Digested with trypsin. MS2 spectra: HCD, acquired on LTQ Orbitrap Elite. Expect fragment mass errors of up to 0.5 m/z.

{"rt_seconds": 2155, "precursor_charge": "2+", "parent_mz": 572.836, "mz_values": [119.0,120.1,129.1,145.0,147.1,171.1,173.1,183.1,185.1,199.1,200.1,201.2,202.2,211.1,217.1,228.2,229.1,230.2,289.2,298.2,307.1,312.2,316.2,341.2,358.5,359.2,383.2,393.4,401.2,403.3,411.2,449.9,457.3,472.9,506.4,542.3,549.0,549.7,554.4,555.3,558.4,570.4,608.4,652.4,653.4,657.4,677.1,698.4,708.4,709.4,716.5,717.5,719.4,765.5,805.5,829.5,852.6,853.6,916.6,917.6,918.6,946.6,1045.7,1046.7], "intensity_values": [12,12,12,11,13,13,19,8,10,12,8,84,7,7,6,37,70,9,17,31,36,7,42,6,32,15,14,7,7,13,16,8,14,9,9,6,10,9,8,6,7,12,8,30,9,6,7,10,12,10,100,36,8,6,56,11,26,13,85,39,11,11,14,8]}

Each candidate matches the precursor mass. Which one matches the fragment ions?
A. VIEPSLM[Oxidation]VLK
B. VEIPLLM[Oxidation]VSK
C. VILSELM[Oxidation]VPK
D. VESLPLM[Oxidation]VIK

Select D (VESLPLM[Oxidation]VIK). Ion matches (b and y): 4 for A, 4 for B, 3 for C and 10 for D.

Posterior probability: 99%
Ion assignments: 147.1 = y1 | 506.4 = y4 | 716.5 = y6 | 829.5 = y7 | 916.6 = y8 | 1045.7 = y9 | 229.1 = b2 | 316.2 = b3 | 129.1 = y1-H2O | 341.2 = y3-H2O | 698.4 = y6-H2O | 449.9 = y8-H2O^2 | 211.1 = b2-H2O | 298.2 = b3-H2O | 411.2 = b4-H2O | 201.2 = a2 | 401.2 = a4 | 717.5 = y6+i | 917.6 = y8+i | 1046.7 = y9+i